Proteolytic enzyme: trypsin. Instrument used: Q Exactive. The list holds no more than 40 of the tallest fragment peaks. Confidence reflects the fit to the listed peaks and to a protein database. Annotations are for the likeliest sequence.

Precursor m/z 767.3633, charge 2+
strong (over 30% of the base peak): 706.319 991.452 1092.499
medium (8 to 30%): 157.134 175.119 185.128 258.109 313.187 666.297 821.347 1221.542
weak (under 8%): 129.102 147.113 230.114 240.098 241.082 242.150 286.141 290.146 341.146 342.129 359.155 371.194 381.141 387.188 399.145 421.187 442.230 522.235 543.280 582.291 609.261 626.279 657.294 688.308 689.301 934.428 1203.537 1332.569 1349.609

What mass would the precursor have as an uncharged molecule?
First m/z − 1.00728, then × 2: 1532.712 Da.

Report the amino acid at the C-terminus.
The residue is arginine (R).

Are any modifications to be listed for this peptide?
None to report.

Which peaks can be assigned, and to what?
{"157.13": "a2", "175.12": "y1", "185.13": "b2", "230.11": "internal-QE-CO", "240.10": "internal-QE-H2O", "242.15": "internal-LQ", "258.11": "internal-QE", "286.14": "internal-GLD", "290.15": "y2", "313.19": "b3", "341.15": "internal-QET-H2O", "359.16": "internal-QET", "371.19": "internal-LQE", "387.19": "internal-TGLD", "421.19": "y3", "442.23": "b4", "522.24": "y4", "543.28": "b5", "582.29": "b6-H2O", "609.26": "y5", "666.30": "y12-H2O^2", "688.31": "y6-H2O", "706.32": "y6", "821.35": "y7", "934.43": "y8", "991.45": "y9", "1092.50": "y10", "1203.54": "y11-H2O", "1221.54": "y11", "1332.57": "y12-NH3", "1349.61": "y12"}

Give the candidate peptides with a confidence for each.
ALQETGLDPSTMDR
Confidence: confident, 99%

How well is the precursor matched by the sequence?
Expected m/z 767.3643; deviation -1.3 ppm.

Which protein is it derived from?
ABC transporter ATP-binding protein (F7D13_02670, A0ABX6EDT9, Methylocystis rosea), residues 407 to 420; number of other genes with the same peptide: 1.

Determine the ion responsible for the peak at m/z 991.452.
The ion y9 accounts for m/z 991.452: the last 9 residues (GLDPSTMDR), charge 1+.